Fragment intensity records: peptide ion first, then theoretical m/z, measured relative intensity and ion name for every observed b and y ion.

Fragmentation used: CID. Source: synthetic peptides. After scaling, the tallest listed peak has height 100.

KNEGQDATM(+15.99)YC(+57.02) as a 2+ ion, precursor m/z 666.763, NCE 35
243.145	2	b2
342.112	72	y2
372.188	6	b3
429.209	4	b4
489.147	40	y3
496.211	3	b9 2+
557.268	34	b5
577.743	20	b10 2+
590.195	62	y4
672.295	4	b6
743.332	67	b7
776.259	31	y6
844.380	42	b8
904.318	4	y7
961.339	13	y8
991.415	100	b9
1090.382	12	y9
1154.478	90	b10

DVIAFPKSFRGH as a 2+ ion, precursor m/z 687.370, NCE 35
213.098	1	y2
215.103	5	b2
328.187	16	b3
366.201	2	y6 2+
399.224	18	b4
414.727	9	y7 2+
488.262	14	y8 2+
516.268	3	y4
523.780	13	y9 2+
546.292	6	b5
580.322	16	y10 2+
581.324	8	b10 2+
603.300	11	y5
609.835	3	b11 2+
629.856	13	y11 2+
643.345	3	b6
731.395	5	y6
771.440	2	b7
828.448	100	y7
858.472	2	b8
975.516	22	y8
1046.553	14	y9
1159.637	2	y10
1161.641	2	b10
1218.663	2	b11

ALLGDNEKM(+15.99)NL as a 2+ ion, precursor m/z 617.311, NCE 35
185.128	6	b2
246.145	8	y2
298.213	9	b3
355.234	3	b4
393.180	5	y3
440.197	2	y7 2+
468.708	8	y8 2+
470.261	10	b5
494.742	3	b9 2+
521.275	17	y4
525.250	100	y9 2+
551.763	46	b10 2+
581.792	7	y10 2+
584.304	7	b6
650.318	6	y5
713.346	10	b7
764.361	12	y6
841.441	7	b8
879.388	8	y7
936.409	35	y8
988.477	13	b9
1049.493	8	y9
1102.520	3	b10

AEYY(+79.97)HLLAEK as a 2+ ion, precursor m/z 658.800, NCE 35
201.087	3	b2
276.155	6	y2
347.193	22	y3
355.713	1	y6 2+
364.150	3	b3
460.277	17	y4
477.228	5	y7 2+
558.760	100	y8 2+
573.361	15	y5
607.180	6	b4
623.281	5	y9 2+
710.420	21	y6
744.239	8	b5
857.323	19	b6
953.449	18	y7
970.407	41	b7
1041.444	20	b8
1116.513	21	y8
1170.487	24	b9

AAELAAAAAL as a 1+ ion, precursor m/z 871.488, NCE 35
456.245	2	b5
527.282	6	b6
598.320	20	b7
669.357	59	b8
740.394	100	b9

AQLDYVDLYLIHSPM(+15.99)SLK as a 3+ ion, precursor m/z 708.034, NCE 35
313.187	3	b3
591.317	2	y5
602.823	1	y10 2+
659.365	3	y11 2+
678.349	5	y6
690.346	2	b6
716.879	3	y12 2+
766.413	9	y13 2+
815.408	2	y7
847.945	10	y14 2+
905.458	36	y15 2+
962.000	100	y16 2+

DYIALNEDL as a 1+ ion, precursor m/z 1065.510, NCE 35
376.171	2	y3
392.182	6	b3
463.219	22	b4
490.214	10	y4
576.303	36	b5
603.298	21	y5
674.336	38	y6
690.346	20	b6
787.420	22	y7
819.388	100	b7
934.415	70	b8
950.483	4	y8

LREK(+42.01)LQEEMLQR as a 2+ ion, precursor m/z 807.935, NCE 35
270.192	9	b2
303.178	6	y2
399.235	15	b3
405.745	1	b6 2+
416.262	11	y3
467.227	4	y7 2+
470.267	2	b7 2+
523.769	3	y8 2+
534.788	13	b8 2+
547.302	84	y4
569.341	13	b4
600.308	7	b9 2+
656.850	5	b10 2+
673.343	2	y10 2+
676.345	71	y5
682.425	19	b5
720.879	6	b11 2+
751.393	9	y11 2+
810.483	6	b6
933.446	52	y7
939.526	67	b7
1046.530	48	y8
1068.568	100	b8
1199.609	43	b9
1216.635	37	y9
1312.693	42	b10
1345.678	41	y10
1440.752	54	b11

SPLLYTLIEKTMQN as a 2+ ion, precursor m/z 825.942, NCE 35
411.260	8	b4
574.324	36	b5
621.302	50	y5
630.366	14	b11 2+
695.886	15	b12 2+
733.900	8	y12 2+
750.345	87	y6
759.915	100	b13 2+
782.426	26	y13 2+
788.455	52	b7
863.429	80	y7
901.539	29	b8
976.513	8	y8
1030.582	62	b9
1077.561	40	y9
1158.677	26	b10
1240.624	16	y10
1259.725	14	b11
1353.708	5	y11
1390.765	49	b12